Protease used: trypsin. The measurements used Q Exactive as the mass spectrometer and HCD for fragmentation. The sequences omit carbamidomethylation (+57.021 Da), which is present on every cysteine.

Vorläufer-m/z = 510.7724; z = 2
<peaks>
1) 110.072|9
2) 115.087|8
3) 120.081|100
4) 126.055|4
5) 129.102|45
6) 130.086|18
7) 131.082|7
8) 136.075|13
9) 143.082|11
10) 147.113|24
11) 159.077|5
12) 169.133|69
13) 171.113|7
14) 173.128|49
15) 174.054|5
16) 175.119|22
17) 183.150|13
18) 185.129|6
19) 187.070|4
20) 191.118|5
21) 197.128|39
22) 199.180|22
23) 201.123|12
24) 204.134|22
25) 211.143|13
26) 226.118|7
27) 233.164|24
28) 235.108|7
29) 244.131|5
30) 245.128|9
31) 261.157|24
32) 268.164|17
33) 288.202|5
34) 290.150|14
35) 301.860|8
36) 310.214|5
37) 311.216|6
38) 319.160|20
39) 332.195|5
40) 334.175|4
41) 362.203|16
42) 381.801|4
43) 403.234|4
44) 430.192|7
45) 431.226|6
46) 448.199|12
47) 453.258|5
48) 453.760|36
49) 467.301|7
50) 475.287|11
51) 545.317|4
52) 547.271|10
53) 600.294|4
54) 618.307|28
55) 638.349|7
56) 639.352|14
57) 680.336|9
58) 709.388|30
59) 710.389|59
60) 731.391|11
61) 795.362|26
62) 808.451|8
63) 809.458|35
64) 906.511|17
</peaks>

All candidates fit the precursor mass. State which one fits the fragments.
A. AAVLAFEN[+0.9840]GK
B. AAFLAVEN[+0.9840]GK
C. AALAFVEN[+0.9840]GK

B, that is, AAFLAVEN[+0.9840]GK. b and y ions matched to peaks: 5 for A, 10 for B and 6 for C.

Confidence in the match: 99%
Labelled peaks:
| m/z | ion |
|---|---|
| 115.087 | a2 |
| 120.081 | F immonium |
| 129.102 | y1-H2O |
| 130.086 | y1-NH3 |
| 143.082 | b2 |
| 147.113 | y1 |
| 204.134 | y2 |
| 290.150 | b3 |
| 319.160 | y3 |
| 332.195 | internal AFL |
| 403.234 | b4 |
| 430.192 | y4-H2O |
| 448.199 | y4 |
| 547.271 | y5 |
| 600.294 | y6-H2O |
| 618.307 | y6 |
| 731.391 | y7 |